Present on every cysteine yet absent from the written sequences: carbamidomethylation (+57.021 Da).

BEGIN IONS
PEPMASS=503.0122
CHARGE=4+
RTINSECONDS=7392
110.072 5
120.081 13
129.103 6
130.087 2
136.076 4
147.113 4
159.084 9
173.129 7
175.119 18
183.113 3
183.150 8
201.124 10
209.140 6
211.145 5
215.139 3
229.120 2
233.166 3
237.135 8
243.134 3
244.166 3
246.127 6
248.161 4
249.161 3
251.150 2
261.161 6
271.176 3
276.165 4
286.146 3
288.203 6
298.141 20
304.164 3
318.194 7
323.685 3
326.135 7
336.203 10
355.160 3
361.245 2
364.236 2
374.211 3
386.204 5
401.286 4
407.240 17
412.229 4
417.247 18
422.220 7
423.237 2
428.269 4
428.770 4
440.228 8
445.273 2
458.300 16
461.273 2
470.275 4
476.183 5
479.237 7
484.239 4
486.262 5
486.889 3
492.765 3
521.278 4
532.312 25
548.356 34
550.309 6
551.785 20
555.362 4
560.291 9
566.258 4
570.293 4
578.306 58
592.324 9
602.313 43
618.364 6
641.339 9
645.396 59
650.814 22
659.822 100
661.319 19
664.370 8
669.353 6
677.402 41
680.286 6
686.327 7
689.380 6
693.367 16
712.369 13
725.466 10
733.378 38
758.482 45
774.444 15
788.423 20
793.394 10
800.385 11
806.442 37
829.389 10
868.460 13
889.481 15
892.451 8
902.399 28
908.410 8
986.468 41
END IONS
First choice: HVVANGLDTVWREDLER
Confidence: 99%
Runners-up: none
Mods: none
Theoretical neutral mass: 2008.0126 Da
Mass error: +3.5 ppm
Explained intensity: 37%
Source protein: 40S ribosomal protein S18, putative (BN1205_065930, B9PMB3)
Taxon: Toxoplasma gondii
Identified fragments:
m/z 659.822: y10++
m/z 578.306: b6
m/z 602.313: y9++
m/z 986.468: y7-NH3
m/z 650.814: y10-H2O++
m/z 551.785: y8++
m/z 661.319: y5
m/z 417.247: y3
m/z 175.119: y1
m/z 407.240: b4
m/z 800.385: y6-NH3
m/z 793.394: y13-NH3++
m/z 336.203: b3
m/z 560.291: b6-H2O
m/z 237.135: b2
m/z 318.194: b3-H2O
m/z 550.309: a6
m/z 209.140: a2
m/z 110.072: imm(H)
m/z 521.278: b5
m/z 286.146: y2-H2O
m/z 304.164: y2

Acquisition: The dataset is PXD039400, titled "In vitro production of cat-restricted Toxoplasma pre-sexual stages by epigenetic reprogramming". Species in the dataset: Homo sapiens and Toxoplasma gondii RH. The study tests whether the transcription factors AP2XII-1 and AP2XI-2 repress merozoite genes in Toxoplasma tachyzoites. Human fibroblasts were infected with an RH strain in which both factors carry auxin-inducible degrons. The cells were treated with indole-3-acetic acid for 24, 32 or 48 h or mock-treated, and whole-proteome changes were measured in three biological replicates per condition. Conditions of this sample: strain: RH AP2XII-1 mAID / AP2XI-2 mAID; material: infected human foreskin fibroblast cells; genotype: AP2XII-1 and AP2XI-2 conditional double knockdown (auxin-inducible degron); treatment: indole-3-acetic acid (AP2 depletion); time: 48 h; medium: DMEM with 10% fetal bovine serum. Enzyme used for proteolysis: trypsin. The spectra were recorded on Q Exactive HF.